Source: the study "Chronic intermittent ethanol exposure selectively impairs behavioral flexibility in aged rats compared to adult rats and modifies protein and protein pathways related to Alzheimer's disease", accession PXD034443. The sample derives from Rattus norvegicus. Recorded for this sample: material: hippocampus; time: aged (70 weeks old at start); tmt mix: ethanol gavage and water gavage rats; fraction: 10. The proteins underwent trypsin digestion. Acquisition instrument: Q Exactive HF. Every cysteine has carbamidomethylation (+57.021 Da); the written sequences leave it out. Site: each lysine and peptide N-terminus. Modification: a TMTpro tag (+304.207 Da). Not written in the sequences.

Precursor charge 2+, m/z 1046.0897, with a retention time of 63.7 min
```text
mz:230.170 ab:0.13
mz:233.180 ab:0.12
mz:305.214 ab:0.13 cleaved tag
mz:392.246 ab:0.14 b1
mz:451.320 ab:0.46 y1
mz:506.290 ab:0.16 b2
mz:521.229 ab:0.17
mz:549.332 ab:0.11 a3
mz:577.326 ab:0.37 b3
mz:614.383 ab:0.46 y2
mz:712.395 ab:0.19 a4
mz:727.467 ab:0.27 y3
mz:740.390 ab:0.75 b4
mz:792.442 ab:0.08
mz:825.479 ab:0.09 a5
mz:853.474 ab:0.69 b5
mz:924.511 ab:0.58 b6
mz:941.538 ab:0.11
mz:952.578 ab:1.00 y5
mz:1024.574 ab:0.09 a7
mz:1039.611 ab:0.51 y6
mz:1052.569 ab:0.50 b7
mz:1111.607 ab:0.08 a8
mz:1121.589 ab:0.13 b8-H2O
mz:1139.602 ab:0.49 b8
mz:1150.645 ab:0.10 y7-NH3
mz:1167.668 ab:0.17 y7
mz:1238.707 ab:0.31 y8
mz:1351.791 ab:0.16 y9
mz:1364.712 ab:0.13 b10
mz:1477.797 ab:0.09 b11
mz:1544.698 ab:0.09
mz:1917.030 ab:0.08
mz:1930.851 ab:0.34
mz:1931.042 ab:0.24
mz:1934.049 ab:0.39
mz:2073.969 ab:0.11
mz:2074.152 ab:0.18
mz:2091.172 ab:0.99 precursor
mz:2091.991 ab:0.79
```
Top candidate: SNAYLAQSPQLYK
Estimated confidence: secure, 99%
Precursor error: -0.4 ppm
Explained intensity: 76%
Protein match: Aspartate--tRNA ligase, cytoplasmic (Dars1, P15178)
Location: 242-254